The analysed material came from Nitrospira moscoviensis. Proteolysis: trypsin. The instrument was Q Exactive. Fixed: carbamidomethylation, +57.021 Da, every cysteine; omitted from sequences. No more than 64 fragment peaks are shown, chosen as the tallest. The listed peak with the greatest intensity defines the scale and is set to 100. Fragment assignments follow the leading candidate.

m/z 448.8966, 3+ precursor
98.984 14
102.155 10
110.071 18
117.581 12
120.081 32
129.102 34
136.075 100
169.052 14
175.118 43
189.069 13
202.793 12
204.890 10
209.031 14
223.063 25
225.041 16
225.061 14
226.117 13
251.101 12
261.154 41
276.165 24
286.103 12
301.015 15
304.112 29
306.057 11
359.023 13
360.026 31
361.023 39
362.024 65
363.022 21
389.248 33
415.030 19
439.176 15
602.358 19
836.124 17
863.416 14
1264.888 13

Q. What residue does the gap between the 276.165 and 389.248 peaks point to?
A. The spacing comes out at 113.083. That corresponds to leucine or isoleucine (L/I), residue mass 113.084.

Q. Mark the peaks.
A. 175.118 = y1; 276.165 = y2; 389.248 = y3; 602.358 = y5; 304.112 = b3; 286.103 = b3-H2O; 136.075 = Y immonium

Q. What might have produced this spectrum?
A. TSDYIYNVLTR 99%

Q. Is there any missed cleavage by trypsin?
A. Missed sites: 0.